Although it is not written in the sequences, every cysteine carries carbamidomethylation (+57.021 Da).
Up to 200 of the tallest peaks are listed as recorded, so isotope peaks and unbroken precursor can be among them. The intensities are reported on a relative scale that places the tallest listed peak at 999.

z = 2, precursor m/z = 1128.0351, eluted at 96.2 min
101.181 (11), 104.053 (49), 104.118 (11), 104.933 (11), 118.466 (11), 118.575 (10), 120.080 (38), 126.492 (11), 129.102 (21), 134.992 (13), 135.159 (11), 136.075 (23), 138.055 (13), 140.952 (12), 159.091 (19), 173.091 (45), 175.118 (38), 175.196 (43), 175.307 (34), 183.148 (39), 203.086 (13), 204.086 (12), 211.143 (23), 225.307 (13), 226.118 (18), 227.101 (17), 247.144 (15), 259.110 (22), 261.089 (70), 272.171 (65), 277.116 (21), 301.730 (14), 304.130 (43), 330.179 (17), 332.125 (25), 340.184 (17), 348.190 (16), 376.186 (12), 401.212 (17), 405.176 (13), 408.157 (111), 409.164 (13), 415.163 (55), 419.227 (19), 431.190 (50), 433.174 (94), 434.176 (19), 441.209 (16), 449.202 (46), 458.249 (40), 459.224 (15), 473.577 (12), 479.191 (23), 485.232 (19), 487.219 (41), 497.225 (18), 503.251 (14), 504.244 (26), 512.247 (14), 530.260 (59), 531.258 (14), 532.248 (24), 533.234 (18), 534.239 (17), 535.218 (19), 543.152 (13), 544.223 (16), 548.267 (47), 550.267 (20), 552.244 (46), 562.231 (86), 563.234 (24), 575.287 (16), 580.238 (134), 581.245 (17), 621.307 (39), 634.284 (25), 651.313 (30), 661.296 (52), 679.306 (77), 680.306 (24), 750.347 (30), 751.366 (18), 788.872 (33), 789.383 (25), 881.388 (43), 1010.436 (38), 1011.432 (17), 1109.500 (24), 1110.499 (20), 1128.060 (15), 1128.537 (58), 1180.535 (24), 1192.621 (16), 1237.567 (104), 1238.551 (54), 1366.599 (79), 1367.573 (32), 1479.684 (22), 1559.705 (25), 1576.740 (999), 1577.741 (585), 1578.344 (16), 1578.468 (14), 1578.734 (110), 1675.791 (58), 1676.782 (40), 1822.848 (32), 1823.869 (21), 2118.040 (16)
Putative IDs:
1) TAMEFVPIEGAVEMEYWPR (99%)
PTMs: none | Calculated monoisotopic mass: 2254.0439 Da | Precursor error: +5.2 ppm | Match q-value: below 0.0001 | Protein: Ig-like domain-containing protein (MARPO_0023s0068, A0A2R6XCJ3) | Measured neutral mass: 2254.056 Da
Peak assignments:
104.05	Imm-M
120.08	Imm-F
136.08	Imm-Y
159.09	Imm-W
173.09	b2
175.12	y1
183.15	int PI-CO
211.14	int PI
247.14	int FV
261.09	int ME
272.17	y2
277.12	int EF
304.13	b3
332.13	int AME
340.18	int PIE
376.19	int EFV
405.18	a4
408.16	int MEF
415.16	b4-H2O
431.19	int AVEM
433.17	b4
434.18	b4 isotope
458.25	y3
479.19	int EYW
552.24	a5
562.23	b5-H2O
563.23	b5-H2O isotope
580.24	b5
581.25	b5 isotope
621.31	y4
651.31	a6
661.30	b6-H2O
679.31	b6
680.31	b6 isotope
750.35	y5
788.87	y13²⁺
881.39	y6
1010.44	y7
1011.43	y7 isotope
1109.50	y8
1110.50	y8 isotope
1180.54	y9
1237.57	y10
1366.60	y11
1479.68	y12
1559.71	y13-NH3
1576.74	y13
1577.74	y13 isotope
1578.73	y13 2nd isotope
1675.79	y14
1676.78	y14 isotope
1822.85	y15

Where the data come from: Taxon: Marchantia polymorpha. Sample details: run type: fraction series; material: thallus with rhizoids; pooled conditions: Tak-1, Tak-2, Mpfer-1, Mpmri-1; extract: strong cation exchange fractionation; fraction: SCX fraction 8. Proteolysis was carried out with trypsin. Precursors were fragmented using HCD; instrument: Q Exactive Plus.